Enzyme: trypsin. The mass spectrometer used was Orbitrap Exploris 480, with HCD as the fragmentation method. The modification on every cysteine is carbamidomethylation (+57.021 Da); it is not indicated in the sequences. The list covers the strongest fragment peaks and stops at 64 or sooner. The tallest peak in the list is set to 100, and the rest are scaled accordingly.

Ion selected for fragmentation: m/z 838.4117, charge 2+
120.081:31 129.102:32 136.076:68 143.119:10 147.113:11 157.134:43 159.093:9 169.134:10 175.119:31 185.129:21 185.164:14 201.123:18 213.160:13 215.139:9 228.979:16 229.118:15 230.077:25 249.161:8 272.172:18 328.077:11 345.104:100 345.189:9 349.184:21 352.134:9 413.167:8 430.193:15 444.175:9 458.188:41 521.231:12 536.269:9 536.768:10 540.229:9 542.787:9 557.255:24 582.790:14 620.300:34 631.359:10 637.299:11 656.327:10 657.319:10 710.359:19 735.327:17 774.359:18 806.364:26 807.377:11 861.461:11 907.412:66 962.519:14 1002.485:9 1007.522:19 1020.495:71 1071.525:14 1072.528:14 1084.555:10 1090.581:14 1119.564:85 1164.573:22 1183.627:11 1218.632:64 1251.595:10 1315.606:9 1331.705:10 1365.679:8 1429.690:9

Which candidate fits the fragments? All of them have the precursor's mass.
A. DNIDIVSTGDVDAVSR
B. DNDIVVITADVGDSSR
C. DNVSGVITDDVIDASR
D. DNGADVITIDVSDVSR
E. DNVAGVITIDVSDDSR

The answer is B, DNDIVVITADVGDSSR. How many b and y ions does each candidate match? 5 for A, 16 for B, 2 for C, 3 for D and 2 for E.

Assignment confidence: 0.99
Peaks accounted for: y1 175.119; y3 349.184; y5 521.231; y6 620.300; y7 735.327; y8 806.364; y9 907.412; y10 1020.495; y11 1119.564; y12 1218.632; y13 1331.705; b2 230.077; b3 345.104; b4 458.188; b5 557.255; b6 656.327; y10-H2O 1002.485; b3-NH3 328.077; b5-NH3 540.229; a4 430.193; IV-CO internal 185.164; DI-CO internal 201.123; IV internal 213.160; IT internal 215.139; DI internal 229.118